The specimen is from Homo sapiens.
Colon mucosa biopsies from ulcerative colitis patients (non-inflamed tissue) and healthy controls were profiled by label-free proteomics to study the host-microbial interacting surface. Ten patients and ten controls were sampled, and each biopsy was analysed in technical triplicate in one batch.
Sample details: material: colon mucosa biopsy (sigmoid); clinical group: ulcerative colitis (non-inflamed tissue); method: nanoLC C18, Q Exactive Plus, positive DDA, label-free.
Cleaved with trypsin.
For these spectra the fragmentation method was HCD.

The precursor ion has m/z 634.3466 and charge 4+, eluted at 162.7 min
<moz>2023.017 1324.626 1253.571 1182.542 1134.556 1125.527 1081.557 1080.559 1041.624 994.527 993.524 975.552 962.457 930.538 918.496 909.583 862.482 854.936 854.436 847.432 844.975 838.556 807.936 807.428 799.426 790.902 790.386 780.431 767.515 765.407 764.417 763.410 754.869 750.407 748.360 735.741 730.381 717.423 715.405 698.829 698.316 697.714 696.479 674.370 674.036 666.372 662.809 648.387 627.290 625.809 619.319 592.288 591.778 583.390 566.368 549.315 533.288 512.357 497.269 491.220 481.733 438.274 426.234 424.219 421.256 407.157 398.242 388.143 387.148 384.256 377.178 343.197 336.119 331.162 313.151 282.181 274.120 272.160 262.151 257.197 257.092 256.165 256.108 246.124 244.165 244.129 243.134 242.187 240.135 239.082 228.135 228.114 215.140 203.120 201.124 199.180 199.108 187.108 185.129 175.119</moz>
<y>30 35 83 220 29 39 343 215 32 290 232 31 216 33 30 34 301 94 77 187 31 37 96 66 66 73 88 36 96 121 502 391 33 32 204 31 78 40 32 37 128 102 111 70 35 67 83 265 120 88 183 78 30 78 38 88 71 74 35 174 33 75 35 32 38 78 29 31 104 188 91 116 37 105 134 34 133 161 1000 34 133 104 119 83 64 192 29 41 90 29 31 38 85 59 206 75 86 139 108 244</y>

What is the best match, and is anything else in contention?
  SGVSLAALKKALAAAGYDVEKNN[Deamidated]SR [high]

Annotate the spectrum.
  175.119 y1
  185.129 internal-LA
  187.108 internal-VS
  201.124 internal-SL
  242.187 internal-LK
  244.129 b3
  256.165 internal-LAA
  257.197 internal-KK
  262.151 y2
  272.160 internal-SLA
  313.151 b4-H2O
  331.162 b4
  336.119 internal-GYD
  343.197 internal-SLAA
  377.178 y3
  407.157 internal-AGYD
  424.219 y7++
  426.234 b5-H2O
  481.733 y8++
  491.220 y4
  497.269 b6-H2O
  591.778 y10++
  619.319 y5
  627.290 y11++
  662.809 y12++
  674.036 y19+++
  674.370 y19+++ isotope
  697.714 y20+++
  698.316 y13++
  748.360 y6
  754.869 y14++
  764.417 y22+++
  790.386 y15++
  847.432 y7
  854.436 y16++
  854.936 y16++ isotope
  918.496 y17++
  962.457 y8
  1125.527 y9
  1182.542 y10
  1253.571 y11
  1324.626 y12